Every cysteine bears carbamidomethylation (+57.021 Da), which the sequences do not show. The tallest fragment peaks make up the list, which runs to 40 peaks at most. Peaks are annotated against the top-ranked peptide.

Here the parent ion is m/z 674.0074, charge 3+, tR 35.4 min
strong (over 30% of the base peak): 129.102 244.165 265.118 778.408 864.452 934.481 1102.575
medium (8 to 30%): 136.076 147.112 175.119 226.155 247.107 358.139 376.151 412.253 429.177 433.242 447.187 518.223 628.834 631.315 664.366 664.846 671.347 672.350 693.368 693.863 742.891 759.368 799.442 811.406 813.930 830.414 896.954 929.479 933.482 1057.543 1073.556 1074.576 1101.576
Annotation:
mz,ion
864.452,y16^2
265.118,a2
778.408,y14^2
830.414,y7
742.891,y13^2
136.076,imm. Y
759.368,y6
447.187,b4-18
175.119,y1
813.930,y15^2
693.863,y12^2 iso1
376.151,b3-18
929.479,y8
1057.543,y9
631.315,y5
628.834,y11^2
693.368,y12^2
518.223,b5-18
Best match: EYTAAVEAKQVAQQEAQR
How sure: 0.99
Chemical formula: C85H138N26O31; Monoisotopic mass: 2019.0021 Da; Error: -0.9 ppm; Cleavages seen: 12 of 17; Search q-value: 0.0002; Protein: Prohibitin-2 (PHB2, Q99623); Precursor neutral mass: 2019.000 Da; Residues the ladder does not order: E1-Y2, A8-K9, Q14-Q17

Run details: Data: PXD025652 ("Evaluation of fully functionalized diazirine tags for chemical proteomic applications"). Sample from Homo sapiens. Protease for the digest: trypsin. Data were collected with HCD fragmentation on Orbitrap Fusion Lumos.